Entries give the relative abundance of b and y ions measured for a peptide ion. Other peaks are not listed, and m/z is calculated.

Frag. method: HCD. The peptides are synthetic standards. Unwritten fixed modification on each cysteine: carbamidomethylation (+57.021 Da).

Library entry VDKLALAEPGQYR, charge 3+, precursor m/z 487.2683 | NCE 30
m/z 175.119 abundance 4 annotation y1, m/z 215.103 abundance 2 annotation b2, m/z 310.661 abundance 68 annotation y5^2, m/z 338.182 abundance 5 annotation y2, m/z 343.198 abundance 1 annotation b3, m/z 456.282 abundance 2 annotation b4, m/z 466.241 abundance 6 annotation y3, m/z 523.262 abundance 31 annotation y4
m/z 527.319 abundance 8 annotation b5, m/z 620.315 abundance 100 annotation y5, m/z 623.351 abundance 1 annotation y11^2, m/z 640.403 abundance 8 annotation b6, m/z 711.440 abundance 12 annotation b7, m/z 749.358 abundance 5 annotation y6, m/z 820.395 abundance 4 annotation y7, m/z 840.483 abundance 3 annotation b8

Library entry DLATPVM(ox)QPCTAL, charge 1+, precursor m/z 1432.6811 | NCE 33
m/z 229.118 abundance 6 annotation b2, m/z 300.155 abundance 11 annotation b3, m/z 401.203 abundance 14 annotation b4, m/z 464.217 abundance 6 annotation y4, m/z 498.256 abundance 5 annotation b5, m/z 561.270 abundance 100 annotation y5, m/z 597.324 abundance 6 annotation b6, m/z 689.329 abundance 11 annotation y6
m/z 744.360 abundance 6 annotation b7, m/z 836.364 abundance 7 annotation y7, m/z 872.418 abundance 11 annotation b8, m/z 1032.485 abundance 28 annotation y9, m/z 1133.533 abundance 3 annotation y10

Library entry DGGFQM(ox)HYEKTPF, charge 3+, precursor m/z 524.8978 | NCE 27
m/z 166.086 abundance 17 annotation y1, m/z 173.056 abundance 39 annotation b2, m/z 230.077 abundance 23 annotation b3, m/z 263.139 abundance 100 annotation y2, m/z 364.187 abundance 11 annotation y3, m/z 377.146 abundance 4 annotation b4, m/z 461.227 abundance 9 annotation y7^2, m/z 492.282 abundance 3 annotation y4
m/z 534.745 abundance 34 annotation y8^2, m/z 598.774 abundance 44 annotation y9^2, m/z 621.324 abundance 4 annotation y5, m/z 655.777 abundance 4 annotation b11^2, m/z 672.308 abundance 36 annotation y10^2, m/z 700.819 abundance 43 annotation y11^2, m/z 729.330 abundance 12 annotation y12^2, m/z 784.388 abundance 3 annotation y6
m/z 921.446 abundance 4 annotation y7

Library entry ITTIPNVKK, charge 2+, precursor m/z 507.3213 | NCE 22
m/z 147.113 abundance 7 annotation y1, m/z 215.139 abundance 59 annotation b2, m/z 275.208 abundance 3 annotation y2, m/z 316.187 abundance 10 annotation b3, m/z 400.255 abundance 27 annotation y7^2, m/z 429.271 abundance 11 annotation b4, m/z 450.779 abundance 37 annotation y8^2, m/z 585.372 abundance 87 annotation y5
m/z 698.456 abundance 15 annotation y6, m/z 739.435 abundance 2 annotation b7, m/z 799.504 abundance 100 annotation y7, m/z 867.530 abundance 2 annotation b8, m/z 900.551 abundance 23 annotation y8

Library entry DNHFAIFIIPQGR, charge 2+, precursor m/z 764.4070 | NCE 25
m/z 175.119 abundance 4 annotation y1, m/z 232.140 abundance 2 annotation y2, m/z 360.199 abundance 1 annotation y3, m/z 367.136 abundance 67 annotation b3, m/z 457.252 abundance 93 annotation y4, m/z 514.204 abundance 55 annotation b4, m/z 570.336 abundance 38 annotation y5, m/z 585.242 abundance 65 annotation b5
m/z 649.872 abundance 43 annotation y11^2, m/z 683.420 abundance 36 annotation y6, m/z 698.326 abundance 58 annotation b6, m/z 706.893 abundance 19 annotation y12^2, m/z 830.488 abundance 100 annotation y7, m/z 845.394 abundance 29 annotation b7, m/z 943.572 abundance 54 annotation y8, m/z 958.478 abundance 30 annotation b8
m/z 1014.609 abundance 95 annotation y9, m/z 1071.562 abundance 36 annotation b9, m/z 1161.678 abundance 47 annotation y10, m/z 1298.737 abundance 2 annotation y11

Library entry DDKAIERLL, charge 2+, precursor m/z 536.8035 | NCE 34
m/z 132.102 abundance 3 annotation y1, m/z 231.061 abundance 4 annotation b2, m/z 245.186 abundance 2 annotation y2, m/z 359.156 abundance 6 annotation b3, m/z 401.287 abundance 9 annotation y3, m/z 414.714 abundance 5 annotation b7^2, m/z 421.777 abundance 32 annotation y7^2, m/z 430.193 abundance 21 annotation b4
m/z 471.256 abundance 4 annotation b8^2, m/z 479.290 abundance 19 annotation y8^2, m/z 530.330 abundance 31 annotation y4, m/z 543.277 abundance 3 annotation b5, m/z 643.414 abundance 65 annotation y5, m/z 714.451 abundance 100 annotation y6, m/z 828.421 abundance 2 annotation b7, m/z 842.546 abundance 5 annotation y7

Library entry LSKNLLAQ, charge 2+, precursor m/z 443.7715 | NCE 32
m/z 147.076 abundance 100 annotation y1, m/z 201.123 abundance 19 annotation b2, m/z 218.114 abundance 61 annotation y2, m/z 387.229 abundance 13 annotation y7^2, m/z 443.261 abundance 28 annotation b4, m/z 556.345 abundance 31 annotation b5, m/z 669.429 abundance 21 annotation b6, m/z 686.420 abundance 13 annotation y6
m/z 740.466 abundance 10 annotation b7, m/z 773.452 abundance 23 annotation y7

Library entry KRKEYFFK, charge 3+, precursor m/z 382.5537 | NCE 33
m/z 147.113 abundance 100 annotation y1, m/z 285.203 abundance 41 annotation b2, m/z 294.181 abundance 85 annotation y2, m/z 353.206 abundance 19 annotation b5^2, m/z 413.298 abundance 19 annotation b3, m/z 426.740 abundance 52 annotation b6^2, m/z 441.250 abundance 41 annotation y3, m/z 500.274 abundance 22 annotation b7^2
m/z 509.279 abundance 15 annotation y7^2, m/z 542.341 abundance 26 annotation b4, m/z 604.313 abundance 22 annotation y4, m/z 705.404 abundance 22 annotation b5, m/z 852.473 abundance 22 annotation b6

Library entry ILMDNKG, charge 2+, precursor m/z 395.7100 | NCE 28
m/z 204.134 abundance 11 annotation y2, m/z 227.175 abundance 26 annotation b2, m/z 318.177 abundance 26 annotation y3, m/z 339.168 abundance 3 annotation y6^2, m/z 433.204 abundance 25 annotation y4, m/z 564.245 abundance 100 annotation y5, m/z 677.329 abundance 50 annotation y6

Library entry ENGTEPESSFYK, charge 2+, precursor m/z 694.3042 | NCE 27
m/z 147.113 abundance 4 annotation y1, m/z 244.093 abundance 7 annotation b2, m/z 301.114 abundance 3 annotation b3, m/z 310.176 abundance 5 annotation y2, m/z 402.162 abundance 3 annotation b4, m/z 429.206 abundance 7 annotation y7^2, m/z 457.245 abundance 3 annotation y3, m/z 531.205 abundance 3 annotation b5
m/z 544.277 abundance 4 annotation y4, m/z 631.309 abundance 8 annotation y5, m/z 760.351 abundance 4 annotation y6, m/z 857.404 abundance 100 annotation y7, m/z 986.447 abundance 16 annotation y8, m/z 1087.494 abundance 5 annotation y9, m/z 1144.516 abundance 14 annotation y10

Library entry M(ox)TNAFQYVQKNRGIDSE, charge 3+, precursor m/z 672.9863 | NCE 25
m/z 148.060 abundance 13 annotation y1, m/z 235.092 abundance 11 annotation y2, m/z 249.090 abundance 43 annotation b2, m/z 350.119 abundance 4 annotation y3, m/z 363.133 abundance 9 annotation b3, m/z 434.170 abundance 11 annotation b4, m/z 459.736 abundance 2 annotation y8^2, m/z 523.765 abundance 7 annotation y9^2
m/z 573.299 abundance 7 annotation y10^2, m/z 654.831 abundance 17 annotation y11^2, m/z 676.326 abundance 2 annotation y6, m/z 709.297 abundance 2 annotation b6, m/z 718.860 abundance 24 annotation y12^2, m/z 790.369 abundance 7 annotation y7, m/z 792.394 abundance 54 annotation y13^2, m/z 827.913 abundance 50 annotation y14^2
m/z 834.420 abundance 2 annotation b14^2, m/z 884.934 abundance 100 annotation y15^2, m/z 891.933 abundance 7 annotation b15^2, m/z 918.464 abundance 7 annotation y8, m/z 935.449 abundance 28 annotation b16^2, m/z 1046.522 abundance 7 annotation y9